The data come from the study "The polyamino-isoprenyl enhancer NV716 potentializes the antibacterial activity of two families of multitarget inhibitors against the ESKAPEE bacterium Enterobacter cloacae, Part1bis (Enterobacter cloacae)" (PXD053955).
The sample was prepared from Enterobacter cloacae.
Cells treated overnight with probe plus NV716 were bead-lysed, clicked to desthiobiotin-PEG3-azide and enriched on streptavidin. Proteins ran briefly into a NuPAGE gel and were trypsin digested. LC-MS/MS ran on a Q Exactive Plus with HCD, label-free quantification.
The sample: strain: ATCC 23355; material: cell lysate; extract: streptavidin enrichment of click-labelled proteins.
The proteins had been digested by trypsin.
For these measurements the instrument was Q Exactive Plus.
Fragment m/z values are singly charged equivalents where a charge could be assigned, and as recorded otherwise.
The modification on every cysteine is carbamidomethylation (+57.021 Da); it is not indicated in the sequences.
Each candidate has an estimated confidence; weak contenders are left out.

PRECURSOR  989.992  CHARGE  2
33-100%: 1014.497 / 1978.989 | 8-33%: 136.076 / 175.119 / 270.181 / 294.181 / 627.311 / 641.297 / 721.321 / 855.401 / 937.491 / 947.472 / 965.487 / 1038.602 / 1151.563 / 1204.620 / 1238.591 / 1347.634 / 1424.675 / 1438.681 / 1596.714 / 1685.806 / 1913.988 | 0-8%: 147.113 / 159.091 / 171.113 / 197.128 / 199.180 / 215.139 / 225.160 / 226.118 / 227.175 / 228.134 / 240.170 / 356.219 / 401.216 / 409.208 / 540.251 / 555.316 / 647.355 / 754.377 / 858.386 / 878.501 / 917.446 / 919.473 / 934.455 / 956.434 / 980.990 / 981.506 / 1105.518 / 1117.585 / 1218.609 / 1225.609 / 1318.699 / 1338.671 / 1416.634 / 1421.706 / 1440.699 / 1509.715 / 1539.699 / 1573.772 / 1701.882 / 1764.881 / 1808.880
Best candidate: LGVLGDWSHPYLTMDFK
Confidence: confident, 99%
Theoretical neutral mass: 1977.9659 Da
Intensity explained: 70%
Cleavages seen: 15 of 16
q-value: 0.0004
Protein's organism: Enterobacter cloacae
Neutral mass: 1977.969 Da
Residues whose order the peaks leave open: L1-G2
Peak annotations: 136.076 immonium Y, 147.113 y1, 159.091 immonium W, 171.113 b2, 197.128 int LT-H2O, 215.139 int LT, 270.181 b3, 294.181 y2, 409.208 y3, 540.251 y4, 555.316 b6, 641.297 y5, 721.321 int PYLTMD, 754.377 y6, 855.401 y14++, 917.446 y7, 937.491 a9, 947.472 b9-H2O, 965.487 b9, 980.990 precursor-H2O++, 1014.497 y8, 1151.563 y9, 1225.609 b11, 1238.591 y10, 1338.671 b12, 1424.675 y11, 1539.699 y12, 1596.714 y13, 1685.806 b15, 1808.880 y15, 1978.989 precursor